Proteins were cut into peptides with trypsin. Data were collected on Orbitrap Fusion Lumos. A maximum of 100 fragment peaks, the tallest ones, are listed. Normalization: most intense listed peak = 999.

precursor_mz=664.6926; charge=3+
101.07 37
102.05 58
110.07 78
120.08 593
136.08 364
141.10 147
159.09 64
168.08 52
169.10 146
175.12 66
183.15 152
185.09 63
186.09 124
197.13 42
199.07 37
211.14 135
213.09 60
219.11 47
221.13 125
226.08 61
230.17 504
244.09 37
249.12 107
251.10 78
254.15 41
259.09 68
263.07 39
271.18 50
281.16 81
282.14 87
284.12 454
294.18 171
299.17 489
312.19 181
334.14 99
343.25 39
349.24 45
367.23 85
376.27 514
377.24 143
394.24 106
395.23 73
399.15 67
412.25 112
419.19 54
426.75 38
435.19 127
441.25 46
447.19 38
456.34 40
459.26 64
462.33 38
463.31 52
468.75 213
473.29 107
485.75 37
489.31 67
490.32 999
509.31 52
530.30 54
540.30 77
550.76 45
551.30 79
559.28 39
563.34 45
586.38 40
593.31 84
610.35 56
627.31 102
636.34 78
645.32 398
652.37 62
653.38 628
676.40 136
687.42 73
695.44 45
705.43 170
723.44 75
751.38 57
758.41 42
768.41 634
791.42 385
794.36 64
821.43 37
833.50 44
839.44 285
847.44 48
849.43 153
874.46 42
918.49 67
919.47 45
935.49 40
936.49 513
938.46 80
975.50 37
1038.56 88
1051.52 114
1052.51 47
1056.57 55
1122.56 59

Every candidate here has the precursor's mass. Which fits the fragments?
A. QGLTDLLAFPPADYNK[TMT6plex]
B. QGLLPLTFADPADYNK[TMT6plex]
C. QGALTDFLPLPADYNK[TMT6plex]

B - QGLLPLTFADPADYNK[TMT6plex].

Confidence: confident, 99%
Fragment ions: y1 376.27; y2 490.32; y3 653.38; y4 768.41; y5 839.44; y6 936.49; y6^2+ 468.75; y7 1051.52; y8 1122.56; y13^2+ 847.44; b2 186.09; b3 299.17; b4 412.25; b5 509.31; b7 723.44; b10 1056.57; y2-NH3 473.29; y4-NH3 751.38; y5-H2O 821.43; y6-H2O 918.49; y6-NH3 919.47; b2-H2O 168.08; b3-H2O 281.16; b3-NH3 282.14; b4-H2O 394.24; b4-NH3 395.23; b7-H2O 705.43; b10-H2O 1038.56; a1 101.07; a3 271.18; a7 695.44; internal PA-CO 141.10; internal PA 169.10; internal LP-CO 183.15; internal DP-CO 185.09; internal LP 211.14; internal DP 213.09; internal FA 219.11; internal TF-CO 221.13; internal TF 249.12; internal ADP 284.12; internal PLT-H2O 294.18; internal PLT 312.19; internal FAD 334.14; internal DPAD 399.15; internal TFAD 435.19; internal PADY 447.19; internal PLTF 459.26; internal PLTFA 530.30; internal PLTFAD 645.32; imm(F) 120.08; imm(Y) 136.08; whole tag 230.17